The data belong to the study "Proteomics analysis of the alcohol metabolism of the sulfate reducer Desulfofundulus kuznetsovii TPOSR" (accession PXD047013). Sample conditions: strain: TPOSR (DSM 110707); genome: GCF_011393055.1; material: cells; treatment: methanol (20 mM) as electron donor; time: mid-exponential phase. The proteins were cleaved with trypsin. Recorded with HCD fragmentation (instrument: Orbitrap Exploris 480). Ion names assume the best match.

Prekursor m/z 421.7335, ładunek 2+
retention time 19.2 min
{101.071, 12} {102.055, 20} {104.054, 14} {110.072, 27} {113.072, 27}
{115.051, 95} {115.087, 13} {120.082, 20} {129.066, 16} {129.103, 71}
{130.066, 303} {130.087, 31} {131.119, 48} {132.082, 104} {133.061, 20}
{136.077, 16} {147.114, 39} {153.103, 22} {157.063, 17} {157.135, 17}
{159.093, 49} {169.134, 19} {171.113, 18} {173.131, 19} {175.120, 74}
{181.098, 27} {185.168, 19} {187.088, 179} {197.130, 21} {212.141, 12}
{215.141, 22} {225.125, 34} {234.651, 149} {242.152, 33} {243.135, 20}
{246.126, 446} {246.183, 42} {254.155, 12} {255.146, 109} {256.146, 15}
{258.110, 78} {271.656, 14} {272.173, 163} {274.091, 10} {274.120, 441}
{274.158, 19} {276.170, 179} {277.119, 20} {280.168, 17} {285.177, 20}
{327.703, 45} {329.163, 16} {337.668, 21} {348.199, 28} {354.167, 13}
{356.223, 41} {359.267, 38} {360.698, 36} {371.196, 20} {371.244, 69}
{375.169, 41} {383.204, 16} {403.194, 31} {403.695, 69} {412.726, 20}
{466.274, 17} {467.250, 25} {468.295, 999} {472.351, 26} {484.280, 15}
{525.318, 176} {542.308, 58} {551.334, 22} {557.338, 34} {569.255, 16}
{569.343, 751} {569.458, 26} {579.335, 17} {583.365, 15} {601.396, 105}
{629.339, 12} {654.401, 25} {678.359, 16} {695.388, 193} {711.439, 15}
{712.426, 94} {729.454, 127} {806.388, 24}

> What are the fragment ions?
[(175.120, "y1"), (272.173, "y2"), (371.244, "y3"), (468.295, "y4"), (234.651, "y4++"), (569.343, "y5"), (285.177, "y5++"), (274.120, "b2"), (375.169, "b3"), (255.146, "y2-NH3"), (551.334, "y5-H2O"), (276.170, "y5-H2O++"), (246.126, "a2"), (412.726, "parent-H2O++"), (169.134, "internal-PV-CO"), (197.130, "internal-PV"), (159.093, "imm. W")]

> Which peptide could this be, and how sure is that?
SWTPVPR
Match probability: 0.98
Other candidates: -

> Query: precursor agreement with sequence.
We calculate m/z 421.7296, so the error is +9.3 ppm.

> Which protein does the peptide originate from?
Phosphoenolpyruvate-protein phosphotransferase (ptsP, A0A6N7IMB4, Desulfofundulus thermobenzoicus), residues 189 to 195 (not unique: other genes encoding it, 1).